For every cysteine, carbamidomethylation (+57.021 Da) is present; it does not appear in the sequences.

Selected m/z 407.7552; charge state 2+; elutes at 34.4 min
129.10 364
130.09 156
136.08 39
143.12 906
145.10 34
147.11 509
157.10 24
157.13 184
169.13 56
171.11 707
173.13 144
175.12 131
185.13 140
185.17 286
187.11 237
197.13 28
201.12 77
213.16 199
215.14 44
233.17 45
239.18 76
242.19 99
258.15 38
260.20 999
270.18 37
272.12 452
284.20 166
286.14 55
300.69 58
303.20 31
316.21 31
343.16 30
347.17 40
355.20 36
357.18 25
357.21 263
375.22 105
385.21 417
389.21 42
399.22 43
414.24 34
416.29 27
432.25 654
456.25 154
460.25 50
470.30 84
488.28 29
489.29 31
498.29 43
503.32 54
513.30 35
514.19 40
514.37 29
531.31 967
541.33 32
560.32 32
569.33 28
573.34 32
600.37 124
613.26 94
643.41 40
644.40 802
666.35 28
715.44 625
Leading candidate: VAIVGDIK - 99%
PTMs: none | Chemical formula: C37H67N9O11 | Calculated monoisotopic mass: 813.4960 Da | Precursor mass error: -0.2 ppm | Intensity explained: 80% | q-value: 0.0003 | Neutral mass: 813.496 Da | Order not shown by the fragments: none
Peak identities: y1-H2O (129.10), y1-NH3 (130.09), a2 (143.12), y1 (147.11), VG internal (157.10), AI-CO internal (157.13), b2 (171.11), AI internal (185.13), IV-CO internal (185.17), IV internal (213.16), y2-H2O (242.19), y2 (260.20), IVG internal (270.18), VGD internal (272.12), b3 (284.20), GDI internal (286.14), y3-H2O (357.21), y3 (375.22), IVGD internal (385.21), y4-H2O (414.24), y4 (432.25), y5-H2O (513.30), y5 (531.31), y6 (644.40), y7 (715.44)

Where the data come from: Species listed for the study: Sulfurospirillum multivorans and Sulfurospirillum cavolei NBRC 109482. Sample conditions: material: cells; extract: crude extract, short SDS gel cleanup. Digest: trypsin. Which instrument and fragmentation? Orbitrap Fusion and HCD.